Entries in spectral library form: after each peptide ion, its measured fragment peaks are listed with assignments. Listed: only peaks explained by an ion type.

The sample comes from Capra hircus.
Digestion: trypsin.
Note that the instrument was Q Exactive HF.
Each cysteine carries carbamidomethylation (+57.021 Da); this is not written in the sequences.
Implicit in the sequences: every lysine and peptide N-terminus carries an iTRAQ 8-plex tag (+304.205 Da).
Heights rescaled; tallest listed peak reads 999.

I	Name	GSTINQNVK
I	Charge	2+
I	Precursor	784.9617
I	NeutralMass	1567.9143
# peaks
101.071:83 = immonium Q,
357.152:156 = internal-NQN,
362.230:668 = b1,
421.268:191 = a2,
431.250:279 = b2-H2O,
449.264:527 = b2,
451.314:999 = y1,
456.218:110 = internal-NQNV,
522.317:270 = a3,
532.299:539 = b3-H2O,
550.389:164 = y2,
645.380:204 = b4-H2O,
663.394:842 = b4,
664.428:313 = y3,
749.438:97 = a5,
759.429:82 = b5-H2O,
775.457:93 = y4-NH3,
776.446:128 = p-NH3++,
777.438:893 = b5,
792.480:109 = y4,
905.500:471 = b6,
906.520:284 = y5,
1001.532:89 = b7-H2O,
1002.509:185 = b7-NH3,
1019.540:861 = b7,
1090.607:160 = a8,
1118.607:303 = b8,
1120.665:60 = y7,
1207.686:67 = y8
//
Match probability: 99%